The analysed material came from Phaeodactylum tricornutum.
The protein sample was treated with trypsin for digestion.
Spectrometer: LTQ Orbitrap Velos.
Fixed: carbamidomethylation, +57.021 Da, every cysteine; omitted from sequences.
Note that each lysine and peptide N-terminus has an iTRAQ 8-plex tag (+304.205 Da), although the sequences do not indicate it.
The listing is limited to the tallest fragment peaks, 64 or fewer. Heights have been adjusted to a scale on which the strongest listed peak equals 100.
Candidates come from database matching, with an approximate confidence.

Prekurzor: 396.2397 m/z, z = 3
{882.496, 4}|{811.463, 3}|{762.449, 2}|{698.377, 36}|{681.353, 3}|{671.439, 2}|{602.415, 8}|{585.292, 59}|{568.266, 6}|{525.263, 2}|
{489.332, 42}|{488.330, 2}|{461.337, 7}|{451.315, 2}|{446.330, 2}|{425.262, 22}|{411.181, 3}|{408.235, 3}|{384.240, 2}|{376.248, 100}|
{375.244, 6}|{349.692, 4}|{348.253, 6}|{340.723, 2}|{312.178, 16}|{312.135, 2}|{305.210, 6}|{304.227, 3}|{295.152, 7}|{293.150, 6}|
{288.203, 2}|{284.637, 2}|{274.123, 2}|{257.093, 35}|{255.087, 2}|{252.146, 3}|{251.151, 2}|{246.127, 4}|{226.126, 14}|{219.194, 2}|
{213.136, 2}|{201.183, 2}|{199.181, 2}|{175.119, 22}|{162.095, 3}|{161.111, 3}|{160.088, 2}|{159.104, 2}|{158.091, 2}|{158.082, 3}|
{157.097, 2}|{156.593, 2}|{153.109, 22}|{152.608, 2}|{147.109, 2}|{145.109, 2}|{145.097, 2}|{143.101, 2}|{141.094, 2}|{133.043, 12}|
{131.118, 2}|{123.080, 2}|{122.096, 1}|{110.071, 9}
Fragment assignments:
- Imm-H, 110.071
- Imm-C(cam), 133.043
- y2++, 156.593
- y1-NH3+, 158.091
- y1+, 175.119
- y3++, 213.136
- internal LC-CO, 246.127
- internal LH, 251.151
- internal LC, 274.123
- y4-NH3++, 284.637
- y4++, 293.150
- y2-NH3+, 295.152
- tag ion, 305.210
- y2+, 312.178
- a1+, 348.253
- y5++, 349.692
- b1+, 376.248
- y3-NH3+, 408.235
- internal CLH, 411.181
- y3+, 425.262
- a2+, 461.337
- b2+, 489.332
- y4-NH3+, 568.266
- y4+, 585.292
- b3+, 602.415
- y5-NH3+, 681.353
- y5+, 698.377
- b4+, 762.449
- y6+, 811.463
Possible peptides:
1) AILCLHR (secure)
Modified residues: only the fixed ones
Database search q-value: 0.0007
Source protein: Clathrin/coatomer adaptor adaptin-like N-terminal domain-containing protein (PTTT1_LOCUS17244, A0A8J9X3R0)
Position in protein: 174-180
Protein's organism: Phaeodactylum tricornutum
Order taken from the database: none